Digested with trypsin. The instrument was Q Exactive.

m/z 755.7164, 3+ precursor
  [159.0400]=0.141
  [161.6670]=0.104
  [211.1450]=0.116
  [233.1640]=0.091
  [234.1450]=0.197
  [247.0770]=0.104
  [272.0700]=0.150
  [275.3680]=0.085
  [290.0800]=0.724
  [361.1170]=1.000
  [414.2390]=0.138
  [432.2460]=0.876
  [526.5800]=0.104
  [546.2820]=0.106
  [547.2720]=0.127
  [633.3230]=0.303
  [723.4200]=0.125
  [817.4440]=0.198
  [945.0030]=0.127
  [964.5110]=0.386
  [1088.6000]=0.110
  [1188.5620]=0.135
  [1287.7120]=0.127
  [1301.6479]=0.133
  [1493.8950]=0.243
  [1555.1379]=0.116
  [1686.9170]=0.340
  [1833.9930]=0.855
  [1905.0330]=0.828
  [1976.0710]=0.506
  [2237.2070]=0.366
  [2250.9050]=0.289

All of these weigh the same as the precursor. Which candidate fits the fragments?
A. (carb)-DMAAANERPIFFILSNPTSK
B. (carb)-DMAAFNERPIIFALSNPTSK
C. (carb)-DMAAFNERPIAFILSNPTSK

The answer is B. Looking at matched b and y ions, we get 10 for A, 16 for B and 13 for C.

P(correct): 90%
Peak assignments: b1 = 159.0400, PI internal = 211.1450, y2 = 234.1450, b2-H2O = 272.0700, b2 = 290.0800, b3 = 361.1170, y4-H2O = 414.2390, y4 = 432.2460, y5 = 546.2820, y6 = 633.3230, y8 = 817.4440, y9 = 964.5110, b10 = 1188.5620, y12 = 1287.7120, b11 = 1301.6479, y15 = 1686.9170, y16 = 1833.9930, y17 = 1905.0330, y18 = 1976.0710